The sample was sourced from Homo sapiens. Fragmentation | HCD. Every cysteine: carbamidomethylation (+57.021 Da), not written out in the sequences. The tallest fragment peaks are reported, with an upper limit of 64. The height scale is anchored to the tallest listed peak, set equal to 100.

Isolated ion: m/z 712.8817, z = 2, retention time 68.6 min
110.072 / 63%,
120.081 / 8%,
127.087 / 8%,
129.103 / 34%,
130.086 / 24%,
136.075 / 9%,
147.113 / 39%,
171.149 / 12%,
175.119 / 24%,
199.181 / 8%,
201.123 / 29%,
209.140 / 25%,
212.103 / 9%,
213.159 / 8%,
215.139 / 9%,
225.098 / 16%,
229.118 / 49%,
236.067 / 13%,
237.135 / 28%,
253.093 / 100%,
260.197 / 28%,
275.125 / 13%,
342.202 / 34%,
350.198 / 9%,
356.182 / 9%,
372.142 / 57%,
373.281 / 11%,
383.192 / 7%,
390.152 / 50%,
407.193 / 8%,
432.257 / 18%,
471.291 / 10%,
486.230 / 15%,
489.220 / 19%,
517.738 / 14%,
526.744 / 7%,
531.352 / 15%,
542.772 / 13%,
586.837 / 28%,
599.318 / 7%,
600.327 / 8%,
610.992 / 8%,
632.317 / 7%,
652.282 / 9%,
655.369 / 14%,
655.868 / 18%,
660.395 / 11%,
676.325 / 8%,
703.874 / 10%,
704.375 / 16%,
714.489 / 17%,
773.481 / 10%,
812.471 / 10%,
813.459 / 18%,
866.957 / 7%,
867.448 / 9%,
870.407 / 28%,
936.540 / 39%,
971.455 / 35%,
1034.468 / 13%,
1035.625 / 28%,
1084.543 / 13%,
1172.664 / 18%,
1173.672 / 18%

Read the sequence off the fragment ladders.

The precursor is at m/z 712.8817, its charge is 2+, and its neutral mass is 1423.749 Da.

y ladder from the C-terminus, baseline water + proton = 19.018:
y1 147.113: +128.095 = K
y2 260.197: +113.084 = L/I
y3 373.281: +113.084 = L/I
y5 531.352: +158.071 = a gap that could be A + S, or G + T
y6 660.395: +129.043 = E
y7 773.481: +113.086 = L/I
y8 936.540: +163.059 = Y
y10 1172.664: +236.124 = a gap that could be H + V
Spacing between the final y ion and MH+: 252.09 = a gap that could be D + H

b ladder as read from the N-terminus, with a proton (1.007) as the base:
b2 253.093: +252.086 = a gap that could be D + H
b3 390.152: +137.059 = H
b4 489.220: +99.068 = V
b5 652.282: +163.062 = Y

Reading, N- to C-terminus: <gap 252.086>HVYLE<gap 158.071>LLK (unresolved stretches are given as masses). L = Leu or Ile.

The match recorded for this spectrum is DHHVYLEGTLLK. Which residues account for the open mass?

DH weighs 252.086, for the gap of 252.086.
GT weighs 158.069, for the gap of 158.071.
The peptide's calculated mass is 1423.746 Da.

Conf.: very high, 99%
Ion assignments:
110.07	H immonium
129.10	y1-18
130.09	y1-17
136.08	Y immonium
147.11	y1
209.14	int(HV-28)
215.14	int(TL)
225.10	a2
237.14	int(HV)
253.09	b2
260.20	y2
275.13	int(HH)
372.14	b3-18
373.28	y3
383.19	b6(2+)
390.15	b3
489.22	b4
517.74	b9-18(2+)
526.74	b9(2+)
531.35	y5
586.84	y10(2+)
652.28	b5
655.37	y11(2+)
655.87	y11(2+) M+1
660.40	y6
703.87	precursor-18(2+)
704.38	precursor-18(2+) M+1
773.48	y7
936.54	y8
1034.47	b9-18
1172.66	y10
1173.67	y10 M+1